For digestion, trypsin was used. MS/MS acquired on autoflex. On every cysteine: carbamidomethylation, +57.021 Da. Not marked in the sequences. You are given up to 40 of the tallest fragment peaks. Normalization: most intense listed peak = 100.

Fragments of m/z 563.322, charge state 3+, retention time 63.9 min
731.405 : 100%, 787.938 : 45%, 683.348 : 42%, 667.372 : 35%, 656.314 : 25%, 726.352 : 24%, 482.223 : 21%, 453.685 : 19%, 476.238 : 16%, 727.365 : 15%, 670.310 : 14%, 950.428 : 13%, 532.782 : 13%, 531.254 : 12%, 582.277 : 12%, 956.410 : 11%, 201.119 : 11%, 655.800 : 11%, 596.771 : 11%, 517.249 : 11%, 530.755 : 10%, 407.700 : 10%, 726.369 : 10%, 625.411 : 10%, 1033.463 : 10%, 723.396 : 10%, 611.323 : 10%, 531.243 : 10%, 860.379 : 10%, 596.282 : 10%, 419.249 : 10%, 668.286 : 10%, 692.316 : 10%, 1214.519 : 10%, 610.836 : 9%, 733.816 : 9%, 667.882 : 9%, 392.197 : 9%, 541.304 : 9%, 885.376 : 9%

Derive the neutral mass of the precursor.
With 1.00728 as the proton mass, (m/z − 1.00728) × 3 = 1686.944 Da.

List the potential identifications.
1. LLQLRPGALYSGLMR (firm)

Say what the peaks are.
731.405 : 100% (y13^2+), 787.938 : 45% (y14^2+), 683.348 : 42% (n/a), 667.372 : 35% (y12^2+), 656.314 : 25% (n/a), 726.352 : 24% (y6), 482.223 : 21% (n/a), 453.685 : 19% (n/a), 476.238 : 16% (n/a), 727.365 : 15% (n/a), 670.310 : 14% (n/a), 950.428 : 13% (n/a), 532.782 : 13% (y10^2+), 531.254 : 12% (n/a), 582.277 : 12% (n/a), 956.410 : 11% (n/a), 201.119 : 11% (n/a), 655.800 : 11% (n/a), 596.771 : 11% (n/a), 517.249 : 11% (n/a), 530.755 : 10% (n/a), 407.700 : 10% (n/a), 726.369 : 10% (n/a), 625.411 : 10% (n/a), 1033.463 : 10% (n/a), 723.396 : 10% (n/a), 611.323 : 10% (n/a), 531.243 : 10% (n/a), 860.379 : 10% (n/a), 596.282 : 10% (n/a), 419.249 : 10% (y3), 668.286 : 10% (n/a), 692.316 : 10% (n/a), 1214.519 : 10% (n/a), 610.836 : 9% (y11^2+), 733.816 : 9% (n/a), 667.882 : 9% (n/a), 392.197 : 9% (n/a), 541.304 : 9% (n/a), 885.376 : 9% (n/a)

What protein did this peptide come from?
Cytochrome P450 2S1 (CYP2S1, Q96SQ9), residues 45 to 59.

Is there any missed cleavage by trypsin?
Missed cleavages: none.

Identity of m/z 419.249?
The peak at m/z 419.249 belongs to y3, i.e. the last 3 residues (LMR), charge 1+.